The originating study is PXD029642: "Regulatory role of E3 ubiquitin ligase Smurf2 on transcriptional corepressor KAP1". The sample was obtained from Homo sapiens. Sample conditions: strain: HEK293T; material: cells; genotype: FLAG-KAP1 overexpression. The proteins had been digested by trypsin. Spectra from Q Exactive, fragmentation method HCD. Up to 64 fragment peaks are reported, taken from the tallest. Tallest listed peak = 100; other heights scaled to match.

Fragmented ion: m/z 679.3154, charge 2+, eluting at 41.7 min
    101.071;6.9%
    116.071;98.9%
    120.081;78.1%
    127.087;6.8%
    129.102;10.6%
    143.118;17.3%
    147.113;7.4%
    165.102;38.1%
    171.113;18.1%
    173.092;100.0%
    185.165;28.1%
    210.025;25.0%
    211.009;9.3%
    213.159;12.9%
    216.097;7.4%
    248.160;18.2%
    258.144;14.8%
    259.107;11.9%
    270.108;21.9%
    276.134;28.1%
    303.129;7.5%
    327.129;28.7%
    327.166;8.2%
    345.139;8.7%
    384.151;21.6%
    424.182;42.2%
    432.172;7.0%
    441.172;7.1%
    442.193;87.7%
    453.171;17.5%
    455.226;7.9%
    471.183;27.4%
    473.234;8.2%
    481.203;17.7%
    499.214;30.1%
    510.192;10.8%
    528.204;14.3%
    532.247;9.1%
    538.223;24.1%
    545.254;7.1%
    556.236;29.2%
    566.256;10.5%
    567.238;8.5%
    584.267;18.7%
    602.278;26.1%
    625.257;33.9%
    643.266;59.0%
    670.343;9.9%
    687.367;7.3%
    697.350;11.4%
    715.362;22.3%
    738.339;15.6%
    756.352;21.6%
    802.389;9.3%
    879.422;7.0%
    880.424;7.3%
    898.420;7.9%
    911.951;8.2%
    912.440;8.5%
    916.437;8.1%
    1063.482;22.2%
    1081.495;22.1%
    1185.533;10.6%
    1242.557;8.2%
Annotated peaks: Imm-Q (101.071), y1 (116.071), a2 (143.118), b2 (171.113), y2 (173.092), int SQ (216.097), b3 (258.144), y3-H2O (270.108), int SSQ (303.129), y4-H2O (327.129), b4-H2O (327.166), y4 (345.139), y5-H2O (424.182), int SSQE (432.172), y5 (442.193), b5-H2O (455.226), b5 (473.234), y6-H2O (481.203), y6 (499.214), y7-H2O (538.223), y7 (556.236), b6-H2O (584.267), b6 (602.278), y8-H2O (625.257), y8 (643.266), a7 (687.367), b7-H2O (697.350), b7 (715.362), y9-H2O (738.339), y9 (756.352), b8 (802.389), b10-H2O (898.420), b10 (916.437), b13 (1185.533), b14 (1242.557)
Plausible peptides:
  GLSSQELSGGPGDGP (0.99)
PTMs: none
Bond coverage: 11 of 14
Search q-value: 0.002
Protein: Transcription intermediary factor 1-beta (TRIM28, Q13263)
Position in protein: 821-835
Taxon: Homo sapiens
Precursor neutral mass: 1356.616 Da
Order taken from the database: G1-L2, S4-Q5, G12-D13